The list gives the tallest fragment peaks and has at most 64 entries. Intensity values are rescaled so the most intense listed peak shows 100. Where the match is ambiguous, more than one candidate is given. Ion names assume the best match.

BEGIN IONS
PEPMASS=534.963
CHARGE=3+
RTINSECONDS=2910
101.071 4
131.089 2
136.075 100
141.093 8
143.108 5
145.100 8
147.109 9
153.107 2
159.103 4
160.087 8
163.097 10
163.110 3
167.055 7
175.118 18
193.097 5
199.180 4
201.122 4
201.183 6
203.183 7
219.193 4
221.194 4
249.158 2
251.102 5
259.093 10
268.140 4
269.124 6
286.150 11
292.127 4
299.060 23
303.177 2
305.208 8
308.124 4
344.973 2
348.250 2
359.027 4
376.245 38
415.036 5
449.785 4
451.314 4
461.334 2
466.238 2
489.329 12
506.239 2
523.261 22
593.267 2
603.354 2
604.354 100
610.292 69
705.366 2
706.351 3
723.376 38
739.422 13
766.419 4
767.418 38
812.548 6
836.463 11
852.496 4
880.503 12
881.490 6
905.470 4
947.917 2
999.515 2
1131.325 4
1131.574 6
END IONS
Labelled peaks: 175.118 is y1+ +R; 303.177 is y2+ +Q; 466.238 is y3+ +Y; 523.261 is y4+ +G; 610.292 is y5+ +S; 723.376 is y6+ +I; 836.463 is y7+ +L; 999.515 is y8+ +Y; 376.245 is b1+ +[+304.2054]-A; 489.329 is b2+ +I; 604.354 is b3+ +N[+0.9840]; 767.418 is b4+ +Y; 880.503 is b5+ +L; 286.150 is y2-NH3+; 506.239 is y4-NH3+; 593.267 is y5-NH3+; 705.366 is y6-H2O+; 706.351 is y6-NH3+; 348.250 is a1+; 461.334 is a2+; 739.422 is a4+; 201.122 is internal-IS; 292.127 is internal-YQ; 308.124 is internal-SGY; 101.071 is Imm-Q; 136.075 is Imm-Y; 305.208 is whole tag
Interpretation: [+304.2054]-AIN[+0.9840]YLISGYQR (prob. 0.99)
Modified residues: an iTRAQ 8-plex tag on the N-terminus and deamidation on N3
Chemical formula: C66[13C]7H115N18[15N]O21
Share of listed intensity explained: 72%
Bonds covered: 10 of 10
Measured neutral mass: 1601.867 Da
Residues whose order the peaks leave open: none

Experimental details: The sample: organism: Mus musculus; strain: C57BL/6; material: circulating small extracellular vesicles from blood; extract: ultracentrifugation-purified small extracellular vesicles, tryptic peptides; diet: control diet and high fat diet samples mixed (iTRAQ). For digestion, trypsin was used. For these measurements the instrument was Q Exactive.